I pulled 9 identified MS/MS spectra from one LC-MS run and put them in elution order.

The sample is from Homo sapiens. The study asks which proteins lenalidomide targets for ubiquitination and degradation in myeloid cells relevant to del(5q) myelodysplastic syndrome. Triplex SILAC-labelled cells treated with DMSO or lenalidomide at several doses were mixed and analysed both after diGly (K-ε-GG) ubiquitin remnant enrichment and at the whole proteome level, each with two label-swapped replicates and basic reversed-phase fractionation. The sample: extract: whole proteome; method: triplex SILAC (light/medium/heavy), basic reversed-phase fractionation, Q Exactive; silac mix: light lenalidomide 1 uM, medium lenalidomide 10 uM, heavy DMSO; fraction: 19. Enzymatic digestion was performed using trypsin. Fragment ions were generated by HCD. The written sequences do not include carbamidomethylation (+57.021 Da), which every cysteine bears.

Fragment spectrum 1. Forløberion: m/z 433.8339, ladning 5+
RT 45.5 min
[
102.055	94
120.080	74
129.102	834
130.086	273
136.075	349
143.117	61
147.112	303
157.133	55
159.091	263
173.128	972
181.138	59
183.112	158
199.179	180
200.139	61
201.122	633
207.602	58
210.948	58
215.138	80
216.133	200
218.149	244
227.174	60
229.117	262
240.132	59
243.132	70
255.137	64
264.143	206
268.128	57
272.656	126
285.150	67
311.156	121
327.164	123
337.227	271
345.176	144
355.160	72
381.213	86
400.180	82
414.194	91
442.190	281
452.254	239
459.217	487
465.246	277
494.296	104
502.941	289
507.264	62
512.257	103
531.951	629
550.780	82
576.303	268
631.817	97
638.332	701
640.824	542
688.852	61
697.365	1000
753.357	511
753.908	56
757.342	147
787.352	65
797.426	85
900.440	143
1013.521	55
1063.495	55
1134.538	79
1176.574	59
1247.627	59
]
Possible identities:
* SKENISLLEKEREDLYAK 99%
Residues whose order the peaks leave open: S1-K2, E11-D14
Matched peaks:
102.055: immonium E
129.102: y1-H2O
130.086: y1-NH3
136.075: immonium Y
147.112: y1
199.179: internal LL-CO
200.139: y2-H2O
201.122: y2-NH3
215.138: internal LE-CO
216.133: b2
218.149: y2
227.174: internal LL
229.117: internal DL
243.132: internal LE
327.164: b3-H2O
345.176: b3
381.213: y3
442.190: b4-NH3
459.217: b4
465.246: y11 3+
494.296: y4
502.941: y12 3+
512.257: y8 2+
531.951: y13 3+
576.303: y9 2+
631.817: y10-H2O 2+
640.824: y10 2+
688.852: y11-NH3 2+
697.365: y11 2+
753.908: y12 2+
797.426: y13 2+

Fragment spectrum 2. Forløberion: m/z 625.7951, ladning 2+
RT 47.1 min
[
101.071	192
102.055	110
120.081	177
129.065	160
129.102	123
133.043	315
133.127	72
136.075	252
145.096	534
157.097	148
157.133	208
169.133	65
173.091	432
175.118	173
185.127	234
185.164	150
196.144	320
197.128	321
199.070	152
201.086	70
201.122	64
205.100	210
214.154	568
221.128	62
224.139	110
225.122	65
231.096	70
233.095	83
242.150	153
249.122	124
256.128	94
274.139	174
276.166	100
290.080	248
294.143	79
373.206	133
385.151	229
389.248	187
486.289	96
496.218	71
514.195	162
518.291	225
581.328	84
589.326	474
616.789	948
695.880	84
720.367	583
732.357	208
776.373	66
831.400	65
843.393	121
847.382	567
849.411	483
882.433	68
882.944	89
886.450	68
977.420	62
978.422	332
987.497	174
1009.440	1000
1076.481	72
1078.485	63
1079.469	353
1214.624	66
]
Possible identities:
* QICEMAELTR 99%
Residues whose order the peaks leave open: Q1-I2
Matched peaks:
101.071: a1
102.055: immonium E
133.043: immonium C(cam)
173.091: internal AE-CO
175.118: y1
201.086: internal AE
214.154: a2
224.139: b2-H2O
225.122: b2-NH3
242.150: b2
276.166: y2
290.080: internal CE
385.151: b3-NH3
389.248: y3
496.218: y8-H2O 2+
514.195: b4-NH3
518.291: y4
589.326: y5
616.789: precursor-H2O 2+
720.367: y6
831.400: y7-H2O
849.411: y7
1009.440: y8

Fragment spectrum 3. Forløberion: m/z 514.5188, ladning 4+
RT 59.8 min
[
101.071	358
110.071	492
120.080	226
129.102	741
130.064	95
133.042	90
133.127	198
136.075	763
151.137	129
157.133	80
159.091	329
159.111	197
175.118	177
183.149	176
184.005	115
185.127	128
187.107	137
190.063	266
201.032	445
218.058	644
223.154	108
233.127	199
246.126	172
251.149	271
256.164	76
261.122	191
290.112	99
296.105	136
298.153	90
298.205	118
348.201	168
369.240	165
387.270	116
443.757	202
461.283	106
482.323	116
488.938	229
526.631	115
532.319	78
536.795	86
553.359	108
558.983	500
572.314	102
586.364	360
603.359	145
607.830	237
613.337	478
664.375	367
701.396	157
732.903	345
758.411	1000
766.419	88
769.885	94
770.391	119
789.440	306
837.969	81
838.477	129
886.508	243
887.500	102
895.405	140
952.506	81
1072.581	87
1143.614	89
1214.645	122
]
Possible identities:
* GCYPLHLAAWKGDAQIVR 99%
Residues whose order the peaks leave open: G1-C2, A14-Q15, I16-V17
Matched peaks:
101.071: immonium Q
110.071: immonium H
133.042: immonium C(cam)
136.075: immonium Y
157.133: internal LA-CO
159.091: immonium W
175.118: y1
185.127: internal LA
190.063: a2
218.058: b2
223.154: internal LH-CO
233.127: internal YP-CO
251.149: internal LH
256.164: internal LAA
261.122: internal YP
348.201: internal PLH
387.270: y3
443.757: y8 2+
461.283: internal PLHL
488.938: y13 3+
526.631: y14 3+
532.319: internal PLHLA
536.795: y9 2+
558.983: y15 3+
572.314: y10 2+
586.364: y5
603.359: internal PLHLAA
607.830: y11 2+
613.337: y16 3+
664.375: y12 2+
701.396: y6
732.903: y13 2+
758.411: y7
789.440: y14 2+
837.969: y15 2+
838.477: y15 2+ isotope
886.508: y8
1072.581: y9
1143.614: y10
1214.645: y11

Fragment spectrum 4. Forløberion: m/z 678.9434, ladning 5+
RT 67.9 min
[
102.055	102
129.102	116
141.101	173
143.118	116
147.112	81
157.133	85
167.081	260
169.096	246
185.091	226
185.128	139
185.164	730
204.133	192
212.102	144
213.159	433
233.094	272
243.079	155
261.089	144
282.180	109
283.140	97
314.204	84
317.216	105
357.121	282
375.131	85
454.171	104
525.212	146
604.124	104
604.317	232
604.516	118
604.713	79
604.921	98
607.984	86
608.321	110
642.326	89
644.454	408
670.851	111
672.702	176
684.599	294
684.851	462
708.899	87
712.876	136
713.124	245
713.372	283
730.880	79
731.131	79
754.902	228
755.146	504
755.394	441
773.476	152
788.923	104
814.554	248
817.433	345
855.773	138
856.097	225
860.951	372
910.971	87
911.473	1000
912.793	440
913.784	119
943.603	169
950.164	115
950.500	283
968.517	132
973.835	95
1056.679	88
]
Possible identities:
* EMNPALGIDCLHKGTNDMKQQHVIETLIGK 90%
Residues whose order the peaks leave open: E1-M2, L6-I8, C10-V23, I24-L27
Matched peaks:
102.055: a1
129.102: y1-H2O
147.112: y1
204.133: y2
233.094: a2
243.079: b2-H2O
261.089: b2
317.216: y3
357.121: b3-H2O
375.131: b3
454.171: b4-H2O
525.212: b5-H2O
773.476: y7
817.433: y21 3+
855.773: y22 3+
950.164: y25 3+
950.500: y25 3+ isotope
973.835: y26 3+

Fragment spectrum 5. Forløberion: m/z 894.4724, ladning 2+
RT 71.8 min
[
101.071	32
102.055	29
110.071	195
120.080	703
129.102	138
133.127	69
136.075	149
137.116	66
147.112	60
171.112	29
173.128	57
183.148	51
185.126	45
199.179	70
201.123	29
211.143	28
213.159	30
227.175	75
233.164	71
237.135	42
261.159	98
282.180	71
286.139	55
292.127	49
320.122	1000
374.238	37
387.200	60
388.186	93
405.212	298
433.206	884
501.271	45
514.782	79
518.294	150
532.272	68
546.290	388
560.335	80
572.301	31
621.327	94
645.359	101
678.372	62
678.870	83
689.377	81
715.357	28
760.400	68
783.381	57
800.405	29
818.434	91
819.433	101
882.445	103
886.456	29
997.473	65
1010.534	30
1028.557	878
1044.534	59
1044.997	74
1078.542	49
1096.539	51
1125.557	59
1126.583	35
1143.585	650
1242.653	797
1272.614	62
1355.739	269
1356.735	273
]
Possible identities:
* GDFLIVDPIEEGEKVK 99%
Residues whose order the peaks leave open: G1-F3, P8-E10, G12-V15
Matched peaks:
102.055: immonium E
120.080: immonium F
129.102: y1-H2O
147.112: y1
183.148: internal PI-CO
199.179: internal LI-CO
211.143: internal PI
213.159: internal IV
227.175: internal LI
233.164: internal FL-CO
261.159: internal FL
292.127: a3
320.122: b3
405.212: a4
433.206: b4
514.782: y9 2+
518.294: a5
546.290: b5
560.335: y5
572.301: y10 2+
645.359: b6
678.372: y12 2+
678.870: y12 2+ isotope
689.377: y6
800.405: y7-H2O
1028.557: y9
1143.585: y10
1242.653: y11
1355.739: y12
1356.735: y12 isotope

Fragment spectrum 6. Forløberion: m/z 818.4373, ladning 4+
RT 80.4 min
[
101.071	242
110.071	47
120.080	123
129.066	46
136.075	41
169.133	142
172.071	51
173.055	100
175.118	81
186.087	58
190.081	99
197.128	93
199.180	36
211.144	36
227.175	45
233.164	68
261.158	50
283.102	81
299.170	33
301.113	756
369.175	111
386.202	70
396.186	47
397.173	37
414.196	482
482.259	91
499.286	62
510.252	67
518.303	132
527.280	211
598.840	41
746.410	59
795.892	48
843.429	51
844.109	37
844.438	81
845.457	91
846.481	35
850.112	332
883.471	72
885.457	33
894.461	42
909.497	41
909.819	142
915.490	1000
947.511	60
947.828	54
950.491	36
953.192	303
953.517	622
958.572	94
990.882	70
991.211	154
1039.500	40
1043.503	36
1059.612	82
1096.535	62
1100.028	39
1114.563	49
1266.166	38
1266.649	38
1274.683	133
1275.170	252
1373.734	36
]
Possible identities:
* DGQILPVPNVVVRDVACGANHTLVLDSQKR 90%
Residues whose order the peaks leave open: D1-G2, P6-V7, P8-N20, L23-V24, L25-D26, S27-K29
Matched peaks:
101.071: immonium Q
110.071: immonium H
129.066: internal GA
169.133: internal PV-CO
173.055: b2
175.118: y1
186.087: internal GQ
197.128: internal PV
199.180: internal IL-CO
211.144: internal LP
227.175: internal IL
283.102: b3-H2O
299.170: internal GQI
301.113: b3
386.202: a4
396.186: b4-H2O
397.173: b4-NH3
414.196: b4
499.286: a5
510.252: b5-NH3
518.303: y4
527.280: b5
598.840: y10 2+
746.410: y6
850.112: y23 3+
915.490: y25 3+
953.192: y26 3+
958.572: y8
990.882: y27 3+
991.211: y27 3+ isotope
1059.612: y9
1266.166: y23-NH3 2+
1274.683: y23 2+

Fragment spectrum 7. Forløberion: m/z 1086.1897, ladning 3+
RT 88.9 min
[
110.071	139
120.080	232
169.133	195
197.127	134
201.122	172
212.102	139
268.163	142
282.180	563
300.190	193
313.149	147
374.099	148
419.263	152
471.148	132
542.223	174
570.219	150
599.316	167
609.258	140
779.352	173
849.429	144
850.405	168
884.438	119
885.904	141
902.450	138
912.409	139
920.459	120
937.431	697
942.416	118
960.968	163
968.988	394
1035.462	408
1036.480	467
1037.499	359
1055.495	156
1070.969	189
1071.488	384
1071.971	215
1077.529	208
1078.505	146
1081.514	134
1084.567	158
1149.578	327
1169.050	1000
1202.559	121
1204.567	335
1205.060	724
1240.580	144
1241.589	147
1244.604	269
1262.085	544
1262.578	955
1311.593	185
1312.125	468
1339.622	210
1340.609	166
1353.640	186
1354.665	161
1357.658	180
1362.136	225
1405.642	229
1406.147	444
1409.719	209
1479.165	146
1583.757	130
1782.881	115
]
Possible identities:
* LSVFSTVDAPVAPSDKGMDHFLYGLSDEMK 99%
Residues whose order the peaks leave open: L1-S2, P10-V11, P13-D15, K16-D19, G24-L25, S26-K30
Matched peaks:
110.071: immonium H
120.080: immonium F
169.133: internal PV-CO
197.127: internal PV
201.122: b2
268.163: internal APV
282.180: b3-H2O
300.190: b3
609.258: y5
779.352: y7
849.429: b8
885.904: y15 2+
902.450: b9-H2O
920.459: b9
942.416: y8
1035.462: y18 2+
1037.499: y9-H2O
1055.495: y9
1070.969: y19 2+
1149.578: b22-NH3 2+
1169.050: y21 2+
1202.559: y10
1204.567: y22 2+
1205.060: y22 2+ isotope
1262.085: y23 2+
1262.578: y23 2+ isotope
1311.593: y24 2+
1339.622: y11
1353.640: y25-NH3 2+
1362.136: y25 2+
1405.642: y26 2+
1406.147: y26 2+ isotope
1479.165: y27 2+

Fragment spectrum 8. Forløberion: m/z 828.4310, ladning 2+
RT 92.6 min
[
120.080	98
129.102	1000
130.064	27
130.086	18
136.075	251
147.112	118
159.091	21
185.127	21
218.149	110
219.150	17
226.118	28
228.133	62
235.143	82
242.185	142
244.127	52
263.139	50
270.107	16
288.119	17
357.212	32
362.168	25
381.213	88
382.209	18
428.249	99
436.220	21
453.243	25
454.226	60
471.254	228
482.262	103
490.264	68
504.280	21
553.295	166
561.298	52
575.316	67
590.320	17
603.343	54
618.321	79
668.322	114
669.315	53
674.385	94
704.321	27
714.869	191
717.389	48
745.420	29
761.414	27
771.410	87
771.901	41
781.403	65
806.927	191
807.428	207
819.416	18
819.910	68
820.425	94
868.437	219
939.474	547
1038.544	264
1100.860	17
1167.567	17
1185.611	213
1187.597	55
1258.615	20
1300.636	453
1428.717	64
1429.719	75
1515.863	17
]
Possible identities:
* [Carbamyl]-ALKDFVASIDATYAK 99%
Residues whose order the peaks leave open: none
Matched peaks:
120.080: immonium F
129.102: y1-H2O
130.086: y1-NH3
136.075: immonium Y
147.112: y1
218.149: y2
228.133: b2
242.185: internal LK
244.127: internal KD
270.107: internal DAT-H2O
288.119: internal DAT
357.212: internal LKD
362.168: internal DFV
381.213: y3
453.243: b4-H2O
454.226: b4-NH3
471.254: b4
482.262: y4
490.264: internal KDFV
504.280: internal LKDF
553.295: y5
618.321: b5
668.322: y6
714.869: y13 2+
717.389: b6
771.410: y14 2+
781.403: y7
868.437: y8
939.474: y9
1038.544: y10
1185.611: y11
1258.615: b12-NH3
1300.636: y12

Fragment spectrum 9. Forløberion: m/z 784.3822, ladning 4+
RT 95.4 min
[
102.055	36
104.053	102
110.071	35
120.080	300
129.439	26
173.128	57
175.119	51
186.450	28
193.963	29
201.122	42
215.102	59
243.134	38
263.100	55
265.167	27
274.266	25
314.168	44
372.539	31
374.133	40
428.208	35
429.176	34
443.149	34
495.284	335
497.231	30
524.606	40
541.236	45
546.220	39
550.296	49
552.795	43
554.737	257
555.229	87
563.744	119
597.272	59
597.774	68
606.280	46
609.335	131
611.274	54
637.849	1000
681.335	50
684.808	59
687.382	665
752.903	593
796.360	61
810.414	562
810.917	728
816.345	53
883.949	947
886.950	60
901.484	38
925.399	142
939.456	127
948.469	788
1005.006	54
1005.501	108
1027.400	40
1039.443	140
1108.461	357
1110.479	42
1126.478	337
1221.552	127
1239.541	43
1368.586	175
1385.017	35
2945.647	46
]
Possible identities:
* VDVVHMDENSLEFDMVGIDAAIANAFRR 99%
Residues whose order the peaks leave open: V1-D2, V4-H5, A20-R27
Matched peaks:
102.055: immonium E
104.053: immonium M
110.071: immonium H
120.080: immonium F
173.128: internal SL-CO
175.119: y1
201.122: internal SL
215.102: b2
243.134: internal LE
263.100: internal FD
314.168: b3
495.284: y9 2+
550.296: b5
552.795: y10 2+
554.737: b10-H2O 2+
555.229: b10-NH3 2+
563.744: b10 2+
609.335: y11 2+
611.274: b11-H2O 2+
637.849: y12 2+
681.335: b6
684.808: b12 2+
687.382: y13 2+
752.903: y14 2+
796.360: b7
810.414: y15 2+
810.917: y15 2+ isotope
883.949: y16 2+
901.484: y8-NH3
925.399: b8
939.456: y17-H2O 2+
948.469: y17 2+
1005.006: y18 2+
1005.501: y18 2+ isotope
1039.443: b9
1108.461: b10-H2O
1126.478: b10
1221.552: b11-H2O
1368.586: b12